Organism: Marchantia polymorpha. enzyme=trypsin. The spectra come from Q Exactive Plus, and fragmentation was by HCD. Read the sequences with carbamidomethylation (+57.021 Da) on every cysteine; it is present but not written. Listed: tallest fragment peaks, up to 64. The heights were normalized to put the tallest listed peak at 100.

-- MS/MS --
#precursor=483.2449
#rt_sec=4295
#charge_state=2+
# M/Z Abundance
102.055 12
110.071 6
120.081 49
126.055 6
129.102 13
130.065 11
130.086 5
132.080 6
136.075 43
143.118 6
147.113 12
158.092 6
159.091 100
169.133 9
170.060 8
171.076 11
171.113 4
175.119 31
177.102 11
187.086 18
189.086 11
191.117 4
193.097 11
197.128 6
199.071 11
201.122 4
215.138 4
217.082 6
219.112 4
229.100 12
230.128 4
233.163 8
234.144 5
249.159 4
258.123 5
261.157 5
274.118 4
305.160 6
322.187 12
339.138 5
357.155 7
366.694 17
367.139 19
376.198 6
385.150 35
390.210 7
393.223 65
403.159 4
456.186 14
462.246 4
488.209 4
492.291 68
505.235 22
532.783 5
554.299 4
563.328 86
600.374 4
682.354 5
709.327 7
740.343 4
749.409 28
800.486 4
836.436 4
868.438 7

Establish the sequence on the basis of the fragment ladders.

For precursor m/z 483.2449 and charge 2+: neutral mass 964.475 Da.

y-ion series, C-terminus onward, starting at 19.018 (water plus a proton):
y1 175.119: +156.101 = R
y2 322.187: +147.068 = F
y3 393.223: +71.036 = A
y4 492.291: +99.068 = V
y5 563.328: +71.037 = A
y6 749.409: +186.081 = W
y7 836.436: +87.027 = S
Difference between MH+ and the last y ion: 129.05 = E

b series, N-terminal end first, starting from the mass of a proton (1.007):
b2 217.082: +216.075 = a gap that fits D + T, or E + S (order open)
b3 403.159: +186.077 = W

The matched peptide is ESWAVAFR, calculated mass 964.477 Da.

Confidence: confident, 99%
Peak annotations:
159.091 → Imm-W
563.328 → y5
492.291 → y4
393.223 → y3
120.081 → Imm-F
385.150 → b3-H2O
175.119 → y1
749.409 → y6
366.694 → y6-NH3^2
456.186 → b4-H2O
102.055 → a1
322.187 → y2
199.071 → b2-H2O
189.086 → a2
305.160 → y2-NH3
376.198 → y3-NH3
143.118 → int AV-CO
158.092 → y1-NH3
217.082 → b2
258.123 → int WA
274.118 → int SW
171.113 → int AV
230.128 → int WA-CO
191.117 → int AF-CO
403.159 → b3
219.112 → int AF
836.436 → y7